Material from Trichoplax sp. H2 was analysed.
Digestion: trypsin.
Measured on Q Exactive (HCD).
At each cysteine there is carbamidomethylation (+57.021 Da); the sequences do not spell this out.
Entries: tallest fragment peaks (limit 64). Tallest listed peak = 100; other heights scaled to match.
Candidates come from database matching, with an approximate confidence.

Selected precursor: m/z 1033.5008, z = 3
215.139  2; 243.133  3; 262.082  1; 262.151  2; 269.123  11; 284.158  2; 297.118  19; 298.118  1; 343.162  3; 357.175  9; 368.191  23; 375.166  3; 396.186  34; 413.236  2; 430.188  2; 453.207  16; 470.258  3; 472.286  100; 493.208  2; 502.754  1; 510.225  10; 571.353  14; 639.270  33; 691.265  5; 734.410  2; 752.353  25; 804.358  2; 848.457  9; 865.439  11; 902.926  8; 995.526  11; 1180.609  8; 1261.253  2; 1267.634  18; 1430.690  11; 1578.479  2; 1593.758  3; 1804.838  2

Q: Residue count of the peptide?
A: 30 residues.

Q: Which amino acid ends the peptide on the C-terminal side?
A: Arginine, symbol R.

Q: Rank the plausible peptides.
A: (pyro)-QGGAVGGELILGGSDPNYYSGQFNYVPLSR - high

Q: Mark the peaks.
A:
ion	m/z
int(EL-28)	215.139
int(EL)	243.133
y2	262.151
a4	269.123
b4	297.118
int(VGGE)	343.162
int(GGEL)	357.175
a5	368.191
int(PNY)	375.166
b5	396.186
int(GELI)	413.236
b6	453.207
y4	472.286
b7-17	493.208
b7	510.225
y5	571.353
b8	639.270
y6	734.410
b9	752.353
y7	848.457
b10	865.439
y15(2+)	902.926
y8	995.526
y10	1180.609
y11	1267.634
y12	1430.690
y13	1593.758
y15	1804.838

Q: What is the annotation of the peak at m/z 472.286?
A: m/z 472.286 is labelled y4, which refers to the last 4 residues (PLSR), charge 1+.

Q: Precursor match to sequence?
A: Calc. m/z 1033.5000, error +0.8 ppm.

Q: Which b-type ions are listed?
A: b4, b5, b6, b7, b8, b9 and b10.